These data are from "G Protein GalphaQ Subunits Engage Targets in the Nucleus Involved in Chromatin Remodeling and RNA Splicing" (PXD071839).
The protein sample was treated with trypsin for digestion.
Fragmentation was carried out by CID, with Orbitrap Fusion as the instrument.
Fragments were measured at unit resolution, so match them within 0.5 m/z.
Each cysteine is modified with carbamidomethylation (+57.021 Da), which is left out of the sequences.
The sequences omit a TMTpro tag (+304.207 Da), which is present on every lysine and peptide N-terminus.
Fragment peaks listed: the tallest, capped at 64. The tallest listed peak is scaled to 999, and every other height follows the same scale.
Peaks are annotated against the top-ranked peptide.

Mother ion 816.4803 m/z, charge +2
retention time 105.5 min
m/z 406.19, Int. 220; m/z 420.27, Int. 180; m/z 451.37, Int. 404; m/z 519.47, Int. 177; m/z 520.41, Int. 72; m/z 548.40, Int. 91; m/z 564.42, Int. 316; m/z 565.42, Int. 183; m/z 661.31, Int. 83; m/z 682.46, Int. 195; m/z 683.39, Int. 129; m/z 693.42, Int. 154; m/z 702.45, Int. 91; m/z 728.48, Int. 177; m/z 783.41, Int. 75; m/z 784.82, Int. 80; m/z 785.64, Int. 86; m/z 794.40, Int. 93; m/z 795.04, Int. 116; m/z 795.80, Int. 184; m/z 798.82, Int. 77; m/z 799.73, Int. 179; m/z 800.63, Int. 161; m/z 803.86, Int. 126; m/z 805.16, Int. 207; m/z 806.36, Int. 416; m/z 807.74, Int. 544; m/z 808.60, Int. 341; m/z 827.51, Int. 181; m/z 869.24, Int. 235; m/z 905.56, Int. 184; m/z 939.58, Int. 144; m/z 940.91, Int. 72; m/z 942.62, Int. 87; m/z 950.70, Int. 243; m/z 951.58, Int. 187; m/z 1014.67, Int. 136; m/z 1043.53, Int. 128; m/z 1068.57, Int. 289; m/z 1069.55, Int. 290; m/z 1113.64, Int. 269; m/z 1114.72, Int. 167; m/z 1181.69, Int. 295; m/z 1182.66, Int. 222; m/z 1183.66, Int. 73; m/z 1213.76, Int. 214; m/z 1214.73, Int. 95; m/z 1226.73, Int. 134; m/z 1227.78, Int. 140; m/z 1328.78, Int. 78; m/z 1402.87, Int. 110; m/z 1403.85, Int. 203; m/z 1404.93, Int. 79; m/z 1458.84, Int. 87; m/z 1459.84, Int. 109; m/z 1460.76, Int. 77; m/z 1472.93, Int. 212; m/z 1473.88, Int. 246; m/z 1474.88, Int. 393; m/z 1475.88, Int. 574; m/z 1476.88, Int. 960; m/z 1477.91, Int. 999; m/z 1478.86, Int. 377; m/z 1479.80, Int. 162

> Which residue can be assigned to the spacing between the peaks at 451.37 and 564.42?
Here the gap is 113.05, a match for leucine or isoleucine (L/I) with its residue mass of 113.08.

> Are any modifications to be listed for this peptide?
The answer is no.

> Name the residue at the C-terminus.
Lysine, K.

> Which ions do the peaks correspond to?
451.37: y(1)
564.42: y(2)
693.42: y(3)
950.70: y(5)
1113.64: y(6)
1226.73: y(7)
406.19: b(1)
519.47: b(2)
682.46: b(3)
939.58: b(5)
1068.57: b(6)
1181.69: b(7)
783.41: a(4)
807.74: precursor-H2O(2+)
520.41: b(2)+i
951.58: y(5)+i
1114.72: y(6)+i
1182.66: b(7)+i

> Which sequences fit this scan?
TIYEQELK
Probability correct: 98%

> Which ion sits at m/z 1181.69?
At m/z 1181.69 the ion is b(7), which denotes the first 7 residues (TIYEQEL), charge 1+.